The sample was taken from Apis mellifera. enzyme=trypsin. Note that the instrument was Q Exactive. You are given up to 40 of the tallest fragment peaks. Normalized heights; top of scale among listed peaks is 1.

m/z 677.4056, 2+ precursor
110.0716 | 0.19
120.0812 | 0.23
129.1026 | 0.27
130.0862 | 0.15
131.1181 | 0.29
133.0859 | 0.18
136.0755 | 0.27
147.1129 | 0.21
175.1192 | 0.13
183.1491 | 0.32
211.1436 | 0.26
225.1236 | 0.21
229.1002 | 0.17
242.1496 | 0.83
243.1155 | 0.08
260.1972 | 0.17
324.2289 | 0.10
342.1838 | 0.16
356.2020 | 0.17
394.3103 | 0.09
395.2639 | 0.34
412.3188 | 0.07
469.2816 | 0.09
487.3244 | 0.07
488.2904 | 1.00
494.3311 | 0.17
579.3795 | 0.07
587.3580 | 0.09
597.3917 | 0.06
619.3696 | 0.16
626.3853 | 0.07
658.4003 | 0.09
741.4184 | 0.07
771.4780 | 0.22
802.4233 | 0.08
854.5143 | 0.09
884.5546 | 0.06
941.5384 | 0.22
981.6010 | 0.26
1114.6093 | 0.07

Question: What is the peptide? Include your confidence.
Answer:
#1 LQMPILAVPMIK, high, 99%

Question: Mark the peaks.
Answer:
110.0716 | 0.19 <?>
120.0812 | 0.23 <?>
129.1026 | 0.27 <y1-H2O>
130.0862 | 0.15 <y1-NH3>
131.1181 | 0.29 <?>
133.0859 | 0.18 <?>
136.0755 | 0.27 <?>
147.1129 | 0.21 <y1>
175.1192 | 0.13 <?>
183.1491 | 0.32 <PI-CO internal>
211.1436 | 0.26 <PI internal>
225.1236 | 0.21 <b2-NH3>
229.1002 | 0.17 <MP internal>
242.1496 | 0.83 <b2>
243.1155 | 0.08 <?>
260.1972 | 0.17 <y2>
324.2289 | 0.10 <PIL internal>
342.1838 | 0.16 <MPI internal>
356.2020 | 0.17 <?>
394.3103 | 0.09 <?>
395.2639 | 0.34 <PILA internal>
412.3188 | 0.07 <?>
469.2816 | 0.09 <?>
487.3244 | 0.07 <?>
488.2904 | 1.00 <y4>
494.3311 | 0.17 <PILAV internal>
579.3795 | 0.07 <?>
587.3580 | 0.09 <y5>
597.3917 | 0.06 <?>
619.3696 | 0.16 <?>
626.3853 | 0.07 <?>
658.4003 | 0.09 <y6>
741.4184 | 0.07 <?>
771.4780 | 0.22 <y7>
802.4233 | 0.08 <?>
854.5143 | 0.09 <?>
884.5546 | 0.06 <y8>
941.5384 | 0.22 <?>
981.6010 | 0.26 <?>
1114.6093 | 0.07 <?>

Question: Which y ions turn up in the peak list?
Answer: y1, y2, y4, y5, y6, y7 and y8.

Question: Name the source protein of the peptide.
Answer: Vesicular glutamate transporter 2.1 isoform X1 (725462, A0A7M7H1A1), residues 42 to 53.

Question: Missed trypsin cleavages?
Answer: Missed sites: 0.

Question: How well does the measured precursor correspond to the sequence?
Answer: The m/z calculates to 677.4035, so the error is +3.1 ppm.